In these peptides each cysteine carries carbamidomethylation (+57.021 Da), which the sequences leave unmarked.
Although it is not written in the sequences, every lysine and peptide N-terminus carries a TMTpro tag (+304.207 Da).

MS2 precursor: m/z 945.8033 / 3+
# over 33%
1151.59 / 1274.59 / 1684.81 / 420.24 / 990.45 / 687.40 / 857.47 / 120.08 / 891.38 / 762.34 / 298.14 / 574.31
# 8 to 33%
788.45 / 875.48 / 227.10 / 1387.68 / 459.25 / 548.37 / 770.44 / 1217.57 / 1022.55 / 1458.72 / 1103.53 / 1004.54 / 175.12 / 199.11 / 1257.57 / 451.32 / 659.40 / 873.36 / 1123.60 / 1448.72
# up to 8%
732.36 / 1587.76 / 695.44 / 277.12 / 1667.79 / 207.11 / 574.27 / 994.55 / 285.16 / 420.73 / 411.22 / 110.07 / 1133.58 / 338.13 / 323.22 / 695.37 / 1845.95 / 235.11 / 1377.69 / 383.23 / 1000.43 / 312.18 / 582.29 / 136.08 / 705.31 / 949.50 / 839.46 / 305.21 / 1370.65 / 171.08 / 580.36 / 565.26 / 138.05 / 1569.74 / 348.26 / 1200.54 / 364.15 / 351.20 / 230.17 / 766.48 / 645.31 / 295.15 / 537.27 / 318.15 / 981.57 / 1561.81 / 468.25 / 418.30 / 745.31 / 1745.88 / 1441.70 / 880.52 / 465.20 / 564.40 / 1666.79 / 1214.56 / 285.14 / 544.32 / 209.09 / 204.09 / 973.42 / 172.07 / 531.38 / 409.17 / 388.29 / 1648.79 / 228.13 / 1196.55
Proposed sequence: DPGLTSFEPEALGNLVEGMDFHR (confidence 0.99)
Mods: only the fixed ones
Molecular formula: C119[13C]7H192N30[15N]2O40S
Calculated mass: 2834.3870 Da
Share of listed intensity explained: 87%
Source protein: Calcium/calmodulin-dependent protein kinase type II subunit beta (Camk2b, P08413)
Taxon: Rattus norvegicus
Measured neutral mass: 2834.388 Da
Stretches of unproven order: P2-G3
Assignments:
  175.12 y1
  312.18 y2
  459.25 y3
  574.27 y4
  705.31 y5
  762.34 y6
  891.38 y7
  990.45 y8
  1103.53 y9
  1217.57 y10
  1274.59 y11
  1387.68 y12
  1458.72 y13
  1587.76 y14
  1684.81 y15
  420.24 b1
  574.31 b3
  687.40 b4
  788.45 b5
  875.48 b6
  1022.55 b7
  1151.59 b8
  1377.69 b10
  1448.72 b11
  1561.81 b12
  1845.95 b15
  295.15 y2-NH3
  745.31 y6-NH3
  873.36 y7-H2O
  973.42 y8-NH3
  1200.54 y10-NH3
  1257.57 y11-NH3
  1370.65 y12-NH3
  1441.70 y13-NH3
  1569.74 y14-H2O
  1666.79 y15-H2O
  1667.79 y15-NH3
  770.44 b5-H2O
  857.47 b6-H2O
  1004.54 b7-H2O
  1133.58 b8-H2O
  659.40 a4
  994.55 a7
  1123.60 a8
  172.07 int(GN)
  199.11 int(EP-CO)
  207.11 int(SF-CO)
  209.09 int(EP-H2O)
  227.10 int(EP)
  228.13 int(NL)
  235.11 int(SF)
  277.12 int(FE)
  285.14 int(FH)
  285.16 int(LGN)
  298.14 int(PEA)
  364.15 int(SFE)
  411.22 int(PEAL)
  465.20 int(TSFE)
  468.25 int(PEALG)
  582.29 int(PEALGN)
  110.07 imm. H
  120.08 imm. F
  305.21 cleaved tag

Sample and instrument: organism=Rattus norvegicus. Conditions of this sample: material: hippocampus; time: young adult (8 weeks old at start); tmt mix: ethanol gavage and water gavage rats; fraction: 21. The peptides come from proteins digested with trypsin. Measured on Q Exactive HF.